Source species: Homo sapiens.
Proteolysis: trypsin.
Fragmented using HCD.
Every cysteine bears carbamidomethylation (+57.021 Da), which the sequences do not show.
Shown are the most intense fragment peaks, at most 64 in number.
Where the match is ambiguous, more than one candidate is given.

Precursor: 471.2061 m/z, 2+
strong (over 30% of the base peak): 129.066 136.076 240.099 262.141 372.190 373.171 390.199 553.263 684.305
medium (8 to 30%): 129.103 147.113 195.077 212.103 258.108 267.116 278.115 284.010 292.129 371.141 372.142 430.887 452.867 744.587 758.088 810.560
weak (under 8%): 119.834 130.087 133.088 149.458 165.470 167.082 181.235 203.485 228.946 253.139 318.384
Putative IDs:
1) EQMYQDK (secure, 99%)
Modified residues: none
Theoretical neutral mass: 940.3960 Da
Error: +1.7 ppm
Backbone bonds with an ion: 5 of 6
Protein match: Sin3 histone deacetylase corepressor complex component SDS3 (SUDS3, Q9H7L9)
Taxon: Homo sapiens
Neutral mass: 940.398 Da
Order not shown by the fragments: E1-Q2
Annotation: 147.11 = y1, 262.14 = y2, 390.20 = y3, 553.26 = y4, 684.31 = y5, 258.11 = b2, 129.10 = y1-H2O, 130.09 = y1-NH3, 372.19 = y3-H2O, 373.17 = y3-NH3, 240.10 = b2-H2O, 371.14 = b3-H2O, 292.13 = int YQ, 136.08 = Y immonium